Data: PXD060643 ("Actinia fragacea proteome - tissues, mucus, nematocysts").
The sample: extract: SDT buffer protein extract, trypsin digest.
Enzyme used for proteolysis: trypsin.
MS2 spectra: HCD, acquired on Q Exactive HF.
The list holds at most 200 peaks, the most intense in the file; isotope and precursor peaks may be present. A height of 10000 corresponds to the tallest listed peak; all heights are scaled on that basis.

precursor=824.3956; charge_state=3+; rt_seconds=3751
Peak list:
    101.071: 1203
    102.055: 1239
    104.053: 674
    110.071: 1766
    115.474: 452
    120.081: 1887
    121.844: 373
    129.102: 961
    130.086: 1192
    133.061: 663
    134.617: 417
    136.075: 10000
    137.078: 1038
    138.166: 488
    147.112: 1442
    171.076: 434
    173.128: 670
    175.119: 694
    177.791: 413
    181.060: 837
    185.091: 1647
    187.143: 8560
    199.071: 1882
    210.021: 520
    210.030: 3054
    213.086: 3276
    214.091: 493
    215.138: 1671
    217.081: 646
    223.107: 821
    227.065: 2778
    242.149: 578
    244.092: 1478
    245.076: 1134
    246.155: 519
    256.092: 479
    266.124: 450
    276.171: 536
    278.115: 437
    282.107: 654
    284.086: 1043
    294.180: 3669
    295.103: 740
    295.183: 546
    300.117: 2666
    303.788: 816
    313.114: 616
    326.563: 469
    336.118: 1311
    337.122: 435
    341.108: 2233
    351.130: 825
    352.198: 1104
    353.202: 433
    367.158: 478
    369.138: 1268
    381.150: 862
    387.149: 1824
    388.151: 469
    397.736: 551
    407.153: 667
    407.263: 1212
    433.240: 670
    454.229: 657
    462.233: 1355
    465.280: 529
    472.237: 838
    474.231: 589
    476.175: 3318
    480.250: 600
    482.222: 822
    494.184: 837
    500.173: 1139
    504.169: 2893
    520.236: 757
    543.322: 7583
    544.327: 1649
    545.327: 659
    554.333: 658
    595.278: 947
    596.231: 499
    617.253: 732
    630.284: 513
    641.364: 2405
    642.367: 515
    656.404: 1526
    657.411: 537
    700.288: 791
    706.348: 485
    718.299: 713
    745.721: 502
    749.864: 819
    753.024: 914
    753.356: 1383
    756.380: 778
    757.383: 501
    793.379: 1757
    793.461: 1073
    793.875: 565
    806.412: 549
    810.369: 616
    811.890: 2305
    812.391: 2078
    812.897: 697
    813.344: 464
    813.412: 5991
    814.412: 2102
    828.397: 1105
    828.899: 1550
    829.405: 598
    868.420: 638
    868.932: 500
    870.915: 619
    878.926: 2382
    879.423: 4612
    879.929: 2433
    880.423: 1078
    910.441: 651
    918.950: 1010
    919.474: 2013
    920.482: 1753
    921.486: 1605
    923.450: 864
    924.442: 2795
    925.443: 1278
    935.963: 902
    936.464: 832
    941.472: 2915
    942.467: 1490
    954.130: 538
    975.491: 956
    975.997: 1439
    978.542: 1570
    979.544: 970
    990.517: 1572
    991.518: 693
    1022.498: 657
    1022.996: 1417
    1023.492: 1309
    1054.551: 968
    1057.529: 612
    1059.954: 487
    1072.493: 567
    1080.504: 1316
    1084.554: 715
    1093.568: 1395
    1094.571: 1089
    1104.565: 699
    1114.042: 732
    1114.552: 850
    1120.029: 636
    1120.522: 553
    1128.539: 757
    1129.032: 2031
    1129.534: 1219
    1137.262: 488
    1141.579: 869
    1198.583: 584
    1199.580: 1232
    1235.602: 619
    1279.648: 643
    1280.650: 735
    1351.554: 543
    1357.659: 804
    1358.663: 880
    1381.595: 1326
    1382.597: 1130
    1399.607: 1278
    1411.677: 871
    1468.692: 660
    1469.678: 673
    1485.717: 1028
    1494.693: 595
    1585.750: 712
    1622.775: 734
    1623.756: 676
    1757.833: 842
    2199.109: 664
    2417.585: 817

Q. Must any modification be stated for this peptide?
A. Modifications to report: none.

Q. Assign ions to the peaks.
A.
y1 +K 147.112
y2 +F 294.180
y3 +I 407.263
y4 +F 554.333
y5 +S 641.364
y7 +GD 813.412
y8 +Q 941.472
y9 +I 1054.551
y10 +S 1141.579
y12 +DT 1357.659
y13 +Q 1485.717
y14 +H 1622.775
y14++ 811.890
y16++ +TI 918.950
y17++ +L 975.491
y20++ +GGY 1114.042
b2 +ED 245.076
y1-H2O 129.102
y1-NH3 130.086
y2-H2O 276.171
y8-H2O 923.450
y8-NH3 924.442
y8-H2O++ 462.233
y13-NH3 1468.692
y16-NH3++ 910.441
b2-H2O 227.065
b3-H2O 284.086
b4-H2O 341.108
b5-H2O 504.169
b6-H2O 617.253
b7-H2O 718.299
b13-H2O 1399.607
a1 102.055
a2 217.081
int GGY 278.115
int TIH 352.198
int HQD 381.150
int GDSF 407.153
int LTIH 465.280
imm(Q) 101.071
imm(H) 110.071
imm(F) 120.081
imm(Y) 136.075
imm(Y) M+1 137.078
y2 M+1 295.183
int TIH M+1 353.202
y5 M+1 642.367
y14++ M+1 812.391
y14++ M+2 812.897
y7 M+1 814.412
y8-NH3 M+1 925.443
y8 M+1 942.467
y17++ M+1 975.997
y20++ M+1 1114.552
y12 M+1 1358.663

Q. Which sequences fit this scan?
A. EDGGYLTIHQDTSIQGDSFIFK, 0.99

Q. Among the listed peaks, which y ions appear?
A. y1, y2, y3, y4, y5, y7, y8, y9, y10, y12, y13, y14, y16, y17 and y20.

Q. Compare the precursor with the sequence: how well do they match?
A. Compared with the calculated m/z (824.3957), the error amounts to -0.1 ppm.

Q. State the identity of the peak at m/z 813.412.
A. m/z 813.412 = y7; the last 7 residues (GDSFIFK), charge 1+.

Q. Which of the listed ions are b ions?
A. b2.